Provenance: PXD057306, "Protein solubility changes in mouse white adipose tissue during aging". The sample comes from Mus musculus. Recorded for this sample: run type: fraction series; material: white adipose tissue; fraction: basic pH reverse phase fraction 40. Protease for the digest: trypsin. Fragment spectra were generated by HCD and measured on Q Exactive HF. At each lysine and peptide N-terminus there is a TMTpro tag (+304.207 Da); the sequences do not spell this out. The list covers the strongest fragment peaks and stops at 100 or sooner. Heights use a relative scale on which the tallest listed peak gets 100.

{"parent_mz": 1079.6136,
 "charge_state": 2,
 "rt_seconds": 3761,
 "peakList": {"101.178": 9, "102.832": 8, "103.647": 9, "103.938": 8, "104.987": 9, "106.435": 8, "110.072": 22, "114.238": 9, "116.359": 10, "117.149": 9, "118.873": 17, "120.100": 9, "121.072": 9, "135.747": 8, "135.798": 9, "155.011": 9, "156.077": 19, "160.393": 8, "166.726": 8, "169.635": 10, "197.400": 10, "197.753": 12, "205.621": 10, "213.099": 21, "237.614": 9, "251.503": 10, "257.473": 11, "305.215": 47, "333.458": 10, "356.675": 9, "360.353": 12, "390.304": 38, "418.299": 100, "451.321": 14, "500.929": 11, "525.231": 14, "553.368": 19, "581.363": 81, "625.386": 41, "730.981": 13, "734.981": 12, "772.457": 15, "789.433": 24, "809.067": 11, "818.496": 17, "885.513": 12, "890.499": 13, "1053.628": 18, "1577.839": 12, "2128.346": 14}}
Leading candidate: LYPPDNTPLAFSSK (prob. 99%)
Mods: only the fixed ones
Calculated monoisotopic mass: 2157.1967 Da
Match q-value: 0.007
Protein: Isoform 2 of Splicing regulatory glutamine/lysine-rich protein 1 (Srek1, Q8BZX4-2)
Location: 50-63
Protein's organism: Mus musculus
Fragment ions: y1 = 451.321, y3 = 625.386, y4 = 772.457, y7 = 1053.628, y12 = 1577.839, y12++ = 789.433, b1 = 418.299, b2 = 581.363, b5 = 890.499, a1 = 390.304, a2 = 553.368, internal PPDNT = 525.231, whole tag = 305.215